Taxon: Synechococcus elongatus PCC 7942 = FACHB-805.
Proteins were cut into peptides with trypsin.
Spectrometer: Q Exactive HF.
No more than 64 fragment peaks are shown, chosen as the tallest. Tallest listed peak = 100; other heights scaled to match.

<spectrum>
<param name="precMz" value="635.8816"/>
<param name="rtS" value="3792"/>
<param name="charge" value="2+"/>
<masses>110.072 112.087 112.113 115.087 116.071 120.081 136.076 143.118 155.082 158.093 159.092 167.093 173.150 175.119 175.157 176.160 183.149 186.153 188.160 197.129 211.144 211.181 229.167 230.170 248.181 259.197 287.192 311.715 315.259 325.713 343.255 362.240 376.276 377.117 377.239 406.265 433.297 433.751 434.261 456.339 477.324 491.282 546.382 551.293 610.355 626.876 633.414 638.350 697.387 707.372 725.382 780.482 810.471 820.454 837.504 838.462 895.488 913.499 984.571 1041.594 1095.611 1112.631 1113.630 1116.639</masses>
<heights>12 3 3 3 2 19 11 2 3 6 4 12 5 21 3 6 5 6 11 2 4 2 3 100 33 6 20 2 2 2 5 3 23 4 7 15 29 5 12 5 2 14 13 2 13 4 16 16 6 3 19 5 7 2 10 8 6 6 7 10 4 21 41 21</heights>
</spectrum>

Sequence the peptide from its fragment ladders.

The precursor appears at m/z 635.8816 with charge 2+; its neutral mass is 1269.749 Da.

For the y series, read from the C-terminus and start from water plus a proton (19.018):
y1 376.276: +357.258 = K(+229.16)
y2 433.297: +57.021 = G
y3 546.382: +113.085 = L/I
y4 633.414: +87.032 = S
y5 780.482: +147.068 = F
y6 837.504: +57.022 = G
y7 984.571: +147.067 = F
From the final y ion to the whole peptide (MH+): 286.18 = G with the terminal +229.16

b-ion series, N-terminus onward, starting at 1.007 (a proton):
b1 287.192: +286.185 = G with the terminal +229.16
b2 434.261: +147.069 = F
b3 491.282: +57.021 = G
b4 638.350: +147.068 = F
b5 725.382: +87.032 = S
b6 838.462: +113.080 = L/I
b7 895.488: +57.026 = G
Remainder from the last b ion to MH+ minus water: 357.26 = K(+229.16)

Matched to [+229.1629]-GFGFSLGK[+229.1629], 1269.749 Da calc. Caveat: nothing in these steps tells L from I.

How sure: 99%
What each peak is: 120.08 -> Imm-F, 230.17 -> cleaved tag, 259.20 -> a1, 287.19 -> b1, 376.28 -> y1, 406.27 -> a2, 433.30 -> y2, 434.26 -> b2, 491.28 -> b3, 546.38 -> y3, 610.36 -> a4, 626.88 -> precursor-H2O^2, 633.41 -> y4, 638.35 -> b4, 697.39 -> a5, 707.37 -> b5-H2O, 725.38 -> b5, 780.48 -> y5, 810.47 -> a6, 820.45 -> b6-H2O, 837.50 -> y6, 838.46 -> b6, 895.49 -> b7, 984.57 -> y7